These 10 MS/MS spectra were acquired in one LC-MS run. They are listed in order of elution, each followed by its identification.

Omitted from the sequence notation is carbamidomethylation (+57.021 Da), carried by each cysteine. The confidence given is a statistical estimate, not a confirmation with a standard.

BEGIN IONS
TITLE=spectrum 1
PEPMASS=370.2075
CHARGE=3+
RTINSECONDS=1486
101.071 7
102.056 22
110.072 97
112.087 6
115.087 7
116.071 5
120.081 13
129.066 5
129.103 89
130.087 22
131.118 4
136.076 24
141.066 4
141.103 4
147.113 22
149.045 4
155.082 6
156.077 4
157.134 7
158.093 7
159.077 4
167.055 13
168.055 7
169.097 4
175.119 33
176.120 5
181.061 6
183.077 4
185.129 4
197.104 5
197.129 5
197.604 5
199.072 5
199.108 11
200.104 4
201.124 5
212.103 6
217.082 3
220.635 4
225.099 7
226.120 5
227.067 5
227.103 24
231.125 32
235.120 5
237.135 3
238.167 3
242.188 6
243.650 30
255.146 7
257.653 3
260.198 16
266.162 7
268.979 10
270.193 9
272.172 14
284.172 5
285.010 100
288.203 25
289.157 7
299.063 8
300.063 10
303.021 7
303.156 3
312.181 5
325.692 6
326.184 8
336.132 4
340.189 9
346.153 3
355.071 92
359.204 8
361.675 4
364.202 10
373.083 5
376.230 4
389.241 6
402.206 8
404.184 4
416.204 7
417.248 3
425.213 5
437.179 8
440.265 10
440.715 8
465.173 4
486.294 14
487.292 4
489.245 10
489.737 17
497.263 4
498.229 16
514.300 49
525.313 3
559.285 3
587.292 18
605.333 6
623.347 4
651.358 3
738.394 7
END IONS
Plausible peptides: {"EDIKHPELK": "95%"}
Peak identities:
a1 102.056
imm(H) 110.072
y1-H2O 129.103
y1-NH3 130.087
y1 147.113
a2 217.082
b2-H2O 227.067
b4-NH3++ 235.120
y2-H2O 242.188
y4++ 243.650
y2 260.198
b5-H2O++ 303.156
y5++ 312.181
internal PEL 340.189
precursor-H2O+++ 364.202
y6++ 376.230
y3 389.241
b7-H2O++ 416.204
b7++ 425.213
y4 486.294

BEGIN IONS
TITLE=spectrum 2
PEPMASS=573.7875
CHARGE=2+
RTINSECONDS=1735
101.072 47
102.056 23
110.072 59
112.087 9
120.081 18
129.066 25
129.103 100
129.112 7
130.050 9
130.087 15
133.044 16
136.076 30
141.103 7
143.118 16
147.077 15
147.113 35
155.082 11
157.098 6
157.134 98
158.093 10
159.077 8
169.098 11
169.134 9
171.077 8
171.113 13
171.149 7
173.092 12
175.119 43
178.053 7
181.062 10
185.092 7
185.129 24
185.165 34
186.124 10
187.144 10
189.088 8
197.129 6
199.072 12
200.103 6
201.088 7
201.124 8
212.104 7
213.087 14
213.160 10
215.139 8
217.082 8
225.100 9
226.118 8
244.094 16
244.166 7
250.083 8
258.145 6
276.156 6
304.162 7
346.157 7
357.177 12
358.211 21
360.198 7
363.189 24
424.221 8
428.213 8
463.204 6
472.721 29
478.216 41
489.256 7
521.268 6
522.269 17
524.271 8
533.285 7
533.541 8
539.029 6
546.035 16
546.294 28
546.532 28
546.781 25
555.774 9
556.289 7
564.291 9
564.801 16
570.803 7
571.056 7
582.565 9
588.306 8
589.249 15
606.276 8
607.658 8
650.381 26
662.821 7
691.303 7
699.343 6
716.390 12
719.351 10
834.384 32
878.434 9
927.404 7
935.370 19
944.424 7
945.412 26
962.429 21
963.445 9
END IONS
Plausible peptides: {"ALQDLQN(+0.98)SEK": "99%"}
Peak identities:
imm(Q) 101.072
imm(E) 102.056
y1-H2O 129.103
y1-NH3 130.087
y1 147.113
a2 157.134
b2 185.129
y2-H2O 258.145
y2 276.156
y3-NH3 346.157
internal LQD 357.177
y3 363.189
b4 428.213
y8-H2O++ 472.721
y4 478.216
b5-NH3 524.271
y5-NH3 589.249
y5 606.276
y6 719.351
y7 834.384
y8-H2O 944.424
y8-NH3 945.412

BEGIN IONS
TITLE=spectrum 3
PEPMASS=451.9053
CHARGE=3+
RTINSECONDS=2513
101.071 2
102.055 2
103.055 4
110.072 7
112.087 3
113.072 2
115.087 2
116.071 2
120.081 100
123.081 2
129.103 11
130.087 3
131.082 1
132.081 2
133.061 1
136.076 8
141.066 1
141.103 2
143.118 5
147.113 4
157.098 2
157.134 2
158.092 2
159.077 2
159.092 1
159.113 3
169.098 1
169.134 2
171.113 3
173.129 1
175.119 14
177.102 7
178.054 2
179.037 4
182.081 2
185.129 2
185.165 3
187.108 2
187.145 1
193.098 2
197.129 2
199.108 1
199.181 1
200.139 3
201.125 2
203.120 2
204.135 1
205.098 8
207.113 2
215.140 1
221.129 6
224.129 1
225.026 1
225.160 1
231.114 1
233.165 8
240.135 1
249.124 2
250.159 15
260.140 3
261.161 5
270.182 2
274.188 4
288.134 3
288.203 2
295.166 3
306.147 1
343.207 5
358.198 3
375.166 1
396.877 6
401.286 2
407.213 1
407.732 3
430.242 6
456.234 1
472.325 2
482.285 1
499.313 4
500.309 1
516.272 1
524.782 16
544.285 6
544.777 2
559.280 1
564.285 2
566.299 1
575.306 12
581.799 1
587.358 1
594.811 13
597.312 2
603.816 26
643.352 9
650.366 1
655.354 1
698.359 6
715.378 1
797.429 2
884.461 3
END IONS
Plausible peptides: {"FGTFSVTDRPAR": "99%"}
Peak identities:
imm(R-NH3) 112.087
imm(F) 120.081
internal GT-CO 131.082
internal GT-H2O 141.066
internal PA-CO 141.103
y1-NH3 158.092
internal GT 159.077
internal SV-CO 159.113
internal PA 169.098
internal VT-CO 173.129
y1 175.119
a2 177.102
internal SV 187.108
internal VT 201.125
b2 205.098
internal TF-CO 221.129
internal TF-H2O 231.114
internal TF 249.124
y4++ 250.159
b3-H2O 288.134
b3 306.147
y3 343.207
y6++ 358.198
y7++ 407.732
y4-NH3 482.285
y4 499.313
y9-NH3++ 516.272
y9++ 524.782
y10-H2O++ 566.299
y10++ 575.306
y11-H2O++ 594.811
y5-NH3 597.312
y11++ 603.816
y6-NH3 698.359
y7-NH3 797.429
y8-NH3 884.461

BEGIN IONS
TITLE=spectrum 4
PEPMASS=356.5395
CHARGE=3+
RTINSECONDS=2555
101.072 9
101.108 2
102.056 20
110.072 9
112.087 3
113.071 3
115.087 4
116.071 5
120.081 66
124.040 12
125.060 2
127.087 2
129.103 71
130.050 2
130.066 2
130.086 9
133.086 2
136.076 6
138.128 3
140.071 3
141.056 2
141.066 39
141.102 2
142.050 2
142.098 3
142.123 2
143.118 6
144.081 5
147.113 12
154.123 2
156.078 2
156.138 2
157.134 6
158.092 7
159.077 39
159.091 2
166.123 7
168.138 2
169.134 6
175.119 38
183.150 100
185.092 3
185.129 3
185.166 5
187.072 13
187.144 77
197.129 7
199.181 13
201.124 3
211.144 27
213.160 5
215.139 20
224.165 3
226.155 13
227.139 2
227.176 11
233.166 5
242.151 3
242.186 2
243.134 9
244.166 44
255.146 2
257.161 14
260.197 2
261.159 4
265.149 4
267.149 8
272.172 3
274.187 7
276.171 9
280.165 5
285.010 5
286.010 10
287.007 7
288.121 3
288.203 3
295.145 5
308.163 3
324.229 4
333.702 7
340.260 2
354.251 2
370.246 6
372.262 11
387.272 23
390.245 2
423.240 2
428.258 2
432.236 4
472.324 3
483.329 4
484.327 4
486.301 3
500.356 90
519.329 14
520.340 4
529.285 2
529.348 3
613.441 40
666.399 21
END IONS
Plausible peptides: {"GETLFFKPK at M+1": "99%"}
Peak identities:
imm(K) 101.108
imm(E) 102.056
imm(F) 120.081
y1-H2O 129.103
y1-NH3 130.086
y1 147.113
a2 159.077
b2 187.072
y2-H2O 226.155
y2-NH3 227.139
y2 244.166
b3 288.121
y5++ 333.702
y3-H2O 354.251
y3 372.262
y6++ 390.245
internal FFK 423.240
y4 519.329
y5 666.399

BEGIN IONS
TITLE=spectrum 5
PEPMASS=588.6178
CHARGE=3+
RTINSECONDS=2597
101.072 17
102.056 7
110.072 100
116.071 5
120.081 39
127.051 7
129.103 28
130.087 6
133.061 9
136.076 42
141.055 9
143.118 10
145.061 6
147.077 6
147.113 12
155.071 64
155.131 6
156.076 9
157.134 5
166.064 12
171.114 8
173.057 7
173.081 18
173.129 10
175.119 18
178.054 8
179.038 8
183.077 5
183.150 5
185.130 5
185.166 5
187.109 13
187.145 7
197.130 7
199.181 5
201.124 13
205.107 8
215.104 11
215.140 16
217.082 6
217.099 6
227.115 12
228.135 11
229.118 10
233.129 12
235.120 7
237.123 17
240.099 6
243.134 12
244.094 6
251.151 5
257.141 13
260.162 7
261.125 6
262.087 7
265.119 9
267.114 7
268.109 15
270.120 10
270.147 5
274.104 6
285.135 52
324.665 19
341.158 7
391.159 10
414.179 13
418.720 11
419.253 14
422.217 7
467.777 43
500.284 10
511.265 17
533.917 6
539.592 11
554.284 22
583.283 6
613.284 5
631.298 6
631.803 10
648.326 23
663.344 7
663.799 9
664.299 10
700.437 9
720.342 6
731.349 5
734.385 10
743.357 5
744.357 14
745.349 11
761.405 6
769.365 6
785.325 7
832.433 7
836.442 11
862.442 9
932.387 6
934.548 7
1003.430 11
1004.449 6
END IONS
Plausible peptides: {"FHEAQDGFAIHGINHA": "99%"}
Peak identities:
imm(Q) 101.072
imm(E) 102.056
imm(H) 110.072
imm(F) 120.081
y2 227.115
a2 257.141
b2 285.135
y6++ 324.665
y3 341.158
b3 414.179
internal HGIN 422.217
y5 511.265
y15+++ 539.592
y6-NH3 631.298
y12-NH3++ 631.803
y6 648.326
y14-H2O++ 731.349
y7 761.405
b14++ 769.365
b7 785.325
b8 932.387
b9 1003.430

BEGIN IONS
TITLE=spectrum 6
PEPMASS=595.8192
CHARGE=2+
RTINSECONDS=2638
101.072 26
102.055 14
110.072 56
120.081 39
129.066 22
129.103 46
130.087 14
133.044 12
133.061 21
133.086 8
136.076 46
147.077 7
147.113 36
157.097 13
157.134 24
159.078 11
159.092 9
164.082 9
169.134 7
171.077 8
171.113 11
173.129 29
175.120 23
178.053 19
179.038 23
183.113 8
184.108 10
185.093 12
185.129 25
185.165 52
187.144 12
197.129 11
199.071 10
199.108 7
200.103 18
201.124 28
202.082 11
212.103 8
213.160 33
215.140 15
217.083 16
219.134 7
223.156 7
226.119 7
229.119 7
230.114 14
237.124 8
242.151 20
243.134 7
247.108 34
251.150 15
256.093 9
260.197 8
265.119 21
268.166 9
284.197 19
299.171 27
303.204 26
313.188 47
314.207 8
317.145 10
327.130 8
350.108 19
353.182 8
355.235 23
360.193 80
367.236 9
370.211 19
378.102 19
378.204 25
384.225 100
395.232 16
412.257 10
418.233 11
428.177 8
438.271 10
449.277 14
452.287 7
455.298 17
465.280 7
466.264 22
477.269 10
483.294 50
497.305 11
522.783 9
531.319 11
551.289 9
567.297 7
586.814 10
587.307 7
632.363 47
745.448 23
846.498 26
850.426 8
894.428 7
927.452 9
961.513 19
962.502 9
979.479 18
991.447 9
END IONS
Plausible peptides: {"AGTDTITIDGVK": "99%"}
Peak identities:
a2 101.072
b2 129.066
y1-H2O 129.103
y1-NH3 130.087
y1 147.113
b3-H2O 212.103
b3 230.114
y3 303.204
b4-H2O 327.130
y4 418.233
b5-H2O 428.177
y10-H2O++ 522.783
y5 531.319
y11-H2O++ 551.289
precursor-H2O++ 586.814
precursor-NH3++ 587.307
y6 632.363
y7 745.448
y8 846.498
b10-H2O 927.452
y9 961.513

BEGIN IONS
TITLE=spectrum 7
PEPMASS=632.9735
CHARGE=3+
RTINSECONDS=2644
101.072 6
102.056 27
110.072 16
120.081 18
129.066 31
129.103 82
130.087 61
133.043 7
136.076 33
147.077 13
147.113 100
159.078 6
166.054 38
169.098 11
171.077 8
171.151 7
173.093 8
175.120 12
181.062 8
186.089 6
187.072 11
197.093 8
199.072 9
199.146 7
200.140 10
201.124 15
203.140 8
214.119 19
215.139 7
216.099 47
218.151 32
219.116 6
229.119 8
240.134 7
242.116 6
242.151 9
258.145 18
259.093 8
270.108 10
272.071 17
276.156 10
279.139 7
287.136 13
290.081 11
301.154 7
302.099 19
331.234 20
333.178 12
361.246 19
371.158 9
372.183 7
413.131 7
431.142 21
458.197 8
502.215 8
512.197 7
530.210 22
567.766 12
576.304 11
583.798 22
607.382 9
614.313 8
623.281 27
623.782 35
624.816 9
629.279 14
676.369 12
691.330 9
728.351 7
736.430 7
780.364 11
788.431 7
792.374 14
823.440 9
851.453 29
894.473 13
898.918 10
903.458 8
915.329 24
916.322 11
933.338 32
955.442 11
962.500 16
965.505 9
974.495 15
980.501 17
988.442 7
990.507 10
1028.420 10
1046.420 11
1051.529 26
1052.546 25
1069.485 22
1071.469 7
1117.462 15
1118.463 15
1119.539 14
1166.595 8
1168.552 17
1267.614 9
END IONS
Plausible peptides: {"VN(+0.98)GEEVVVNYTDKDGEK at M+1": "90%"}
Peak identities:
imm(E) 102.056
y1-H2O 129.103
y1-NH3 130.087
imm(Y) 136.076
y1 147.113
b2-H2O 197.093
y2-H2O 258.145
y2 276.156
internal KDG 301.154
internal N(+0.98)GE 302.099
y3 333.178
internal N(+0.98)GEE 431.142
a5 502.215
b5-H2O 512.197
b5 530.210
y5 576.304
b6 629.279
y6 691.330
b7 728.351
y7 792.374
y16++ 898.918
y8 955.442
y9 1069.485
y10 1168.552
y11 1267.614

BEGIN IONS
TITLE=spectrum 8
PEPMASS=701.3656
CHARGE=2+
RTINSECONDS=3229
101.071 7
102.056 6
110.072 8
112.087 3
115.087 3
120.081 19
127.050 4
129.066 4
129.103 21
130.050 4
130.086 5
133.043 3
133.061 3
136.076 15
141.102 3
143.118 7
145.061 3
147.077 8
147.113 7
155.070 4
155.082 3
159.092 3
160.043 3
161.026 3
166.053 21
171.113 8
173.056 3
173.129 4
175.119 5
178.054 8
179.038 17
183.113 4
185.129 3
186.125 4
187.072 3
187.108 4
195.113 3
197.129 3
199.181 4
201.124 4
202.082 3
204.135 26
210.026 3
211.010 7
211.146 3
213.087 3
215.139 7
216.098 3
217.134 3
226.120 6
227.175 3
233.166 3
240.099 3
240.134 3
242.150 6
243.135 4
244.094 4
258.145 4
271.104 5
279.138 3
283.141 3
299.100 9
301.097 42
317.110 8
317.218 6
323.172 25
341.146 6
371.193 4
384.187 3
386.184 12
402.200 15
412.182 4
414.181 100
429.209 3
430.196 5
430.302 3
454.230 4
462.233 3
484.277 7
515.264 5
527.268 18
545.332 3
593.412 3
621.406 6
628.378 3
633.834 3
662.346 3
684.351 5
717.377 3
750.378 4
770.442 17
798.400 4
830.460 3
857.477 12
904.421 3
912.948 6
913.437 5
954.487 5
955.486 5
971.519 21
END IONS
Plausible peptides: {"N(+0.98)GSGINSPQDLIGK at M+1": "90%"}
Peak identities:
imm(Q) 101.071
y1-H2O 129.103
y1-NH3 130.086
a2 145.061
y1 147.113
b2 173.056
y2-H2O 186.125
y2-NH3 187.108
y2 204.135
b4-H2O 299.100
b4 317.110
y3 317.218
a5 402.200
b5-H2O 412.182
b5 430.196
y4 430.302
y5 545.332
y7 770.442
y8 857.477
y9-NH3 954.487
y9-NH3 iso1 955.486
y9 971.519

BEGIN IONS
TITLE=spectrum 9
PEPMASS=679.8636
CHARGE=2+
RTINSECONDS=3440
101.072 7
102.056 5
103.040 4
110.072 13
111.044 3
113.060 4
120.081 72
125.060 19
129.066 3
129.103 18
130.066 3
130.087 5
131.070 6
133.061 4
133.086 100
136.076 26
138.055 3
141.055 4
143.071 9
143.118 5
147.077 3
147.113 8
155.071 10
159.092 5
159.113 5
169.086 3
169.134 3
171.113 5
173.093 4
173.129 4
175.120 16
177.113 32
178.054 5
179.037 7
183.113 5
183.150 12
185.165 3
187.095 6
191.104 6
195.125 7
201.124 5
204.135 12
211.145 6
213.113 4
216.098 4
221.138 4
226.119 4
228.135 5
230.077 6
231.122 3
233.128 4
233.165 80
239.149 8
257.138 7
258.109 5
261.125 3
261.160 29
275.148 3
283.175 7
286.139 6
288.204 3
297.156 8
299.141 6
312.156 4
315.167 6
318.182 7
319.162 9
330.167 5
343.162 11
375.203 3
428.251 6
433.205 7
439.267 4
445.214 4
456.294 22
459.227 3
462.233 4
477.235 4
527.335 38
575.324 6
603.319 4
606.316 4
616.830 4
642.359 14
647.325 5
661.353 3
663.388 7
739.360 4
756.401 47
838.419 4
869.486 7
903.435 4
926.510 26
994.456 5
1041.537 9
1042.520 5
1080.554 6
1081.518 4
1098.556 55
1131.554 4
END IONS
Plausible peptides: {"FLGDGINDAPALR": "99%"}
Peak identities:
imm(F) 120.081
internal LG-CO 143.118
internal LG 171.113
y1 175.120
internal IN 228.135
internal ND 230.077
a2 233.165
b2 261.160
internal LGD 286.139
y2 288.204
b3 318.182
internal IND 343.162
b4 433.205
y4-NH3 439.267
y4 456.294
y5 527.335
a6 575.324
b6 603.319
y6 642.359
y7 756.401
y8 869.486
y9 926.510
y10 1041.537
y11-H2O 1080.554
y11 1098.556

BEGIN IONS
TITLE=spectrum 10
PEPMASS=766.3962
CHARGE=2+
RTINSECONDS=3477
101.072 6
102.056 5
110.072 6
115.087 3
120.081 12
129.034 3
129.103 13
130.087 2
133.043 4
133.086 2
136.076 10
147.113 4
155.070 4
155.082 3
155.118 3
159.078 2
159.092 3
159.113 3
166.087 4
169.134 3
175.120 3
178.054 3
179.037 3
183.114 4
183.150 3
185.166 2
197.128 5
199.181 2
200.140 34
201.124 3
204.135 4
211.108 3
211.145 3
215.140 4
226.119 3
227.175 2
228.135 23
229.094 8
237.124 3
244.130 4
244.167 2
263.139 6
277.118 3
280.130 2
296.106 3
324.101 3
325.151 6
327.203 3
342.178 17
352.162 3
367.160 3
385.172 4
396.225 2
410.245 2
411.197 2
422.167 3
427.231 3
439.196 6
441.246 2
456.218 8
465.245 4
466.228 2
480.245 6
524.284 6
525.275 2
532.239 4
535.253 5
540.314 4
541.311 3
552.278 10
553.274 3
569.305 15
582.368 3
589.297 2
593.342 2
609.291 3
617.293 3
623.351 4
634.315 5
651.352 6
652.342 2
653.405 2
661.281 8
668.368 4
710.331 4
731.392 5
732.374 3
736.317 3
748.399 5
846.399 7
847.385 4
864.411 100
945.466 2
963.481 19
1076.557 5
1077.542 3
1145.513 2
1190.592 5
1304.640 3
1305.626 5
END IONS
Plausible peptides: {"NLNNLVPGTEFEGK": "99%"}
Peak identities:
imm(E) 102.056
imm(F) 120.081
y1-H2O 129.103
y1-NH3 130.087
y1 147.113
internal PG 155.082
internal GT 159.078
internal VP-CO 169.134
internal VP 197.128
a2 200.140
y2 204.135
b2-NH3 211.108
b2 228.135
internal NN 229.094
internal EF 277.118
b3-NH3 325.151
internal NLV 327.203
b3 342.178
internal PGTE 385.172
b4-NH3 439.196
internal NNLV 441.246
b4 456.218
y4 480.245
internal PGTEF 532.239
a5 541.311
b5-NH3 552.278
b5 569.305
y5 609.291
b6-NH3 651.352
internal PGTEFE 661.281
b6 668.368
y6 710.331
b7-NH3 748.399
y8-H2O 846.399
y8-NH3 847.385
y8 864.411
y9-H2O 945.466
y9 963.481
y10 1076.557
y11 1190.592
y12 1304.640

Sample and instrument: Peptides were generated by digestion with trypsin. The peptide ions were fragmented by HCD; the mass spectrometer was Q Exactive.